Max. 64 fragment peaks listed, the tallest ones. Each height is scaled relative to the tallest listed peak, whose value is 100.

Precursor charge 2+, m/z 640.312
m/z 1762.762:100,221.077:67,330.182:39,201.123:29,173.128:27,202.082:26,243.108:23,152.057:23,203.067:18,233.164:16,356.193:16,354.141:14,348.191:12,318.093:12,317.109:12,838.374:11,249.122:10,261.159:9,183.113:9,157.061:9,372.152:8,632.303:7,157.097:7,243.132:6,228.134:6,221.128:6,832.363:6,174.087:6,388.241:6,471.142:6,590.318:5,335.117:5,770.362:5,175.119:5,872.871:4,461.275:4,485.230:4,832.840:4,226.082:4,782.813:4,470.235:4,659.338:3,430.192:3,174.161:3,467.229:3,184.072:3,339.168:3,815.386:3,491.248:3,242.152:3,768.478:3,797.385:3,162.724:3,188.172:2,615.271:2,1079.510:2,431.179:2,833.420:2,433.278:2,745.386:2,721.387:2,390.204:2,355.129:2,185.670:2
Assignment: VTFLENQLNSD (99%)
Intensity explained: 45%
Backbone bonds with an ion: 6 of 10
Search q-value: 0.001
Protein: AMPK1_CBM domain-containing protein (CELE_F46H5.7, H2L049)
Location: 281-291
Species: Caenorhabditis elegans
Precursor neutral mass: 1278.609 Da
Order taken from the database: V1-T2, N6-L8, S10-D11
Fragment annotation: 173.128 a2 | 183.113 b2-H2O | 201.123 b2 | 203.067 y2-H2O | 221.077 y2 | 317.109 y3-H2O | 318.093 y3-NH3 | 330.182 b3-H2O | 335.117 y3 | 348.191 b3 | 354.141 ENQ-H2O internal | 356.193 NQL internal | 372.152 ENQ internal | 390.204 FLE internal | 430.192 y4-H2O | 431.179 y4-NH3 | 433.278 a4 | 461.275 b4 | 470.235 NQLN internal | 491.248 TFLE internal | 590.318 b5 | 815.386 b7-NH3

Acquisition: The material is from Caenorhabditis elegans. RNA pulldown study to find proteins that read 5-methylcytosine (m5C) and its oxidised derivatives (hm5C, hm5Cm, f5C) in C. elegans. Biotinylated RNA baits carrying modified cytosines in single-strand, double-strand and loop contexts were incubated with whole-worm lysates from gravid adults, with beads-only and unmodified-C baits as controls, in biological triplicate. Proteins were proteolysed with trypsin. Mass spectrometer: Q Exactive. Processing: isotope clusters collapsed and converted to charge 1; other peaks left as measured.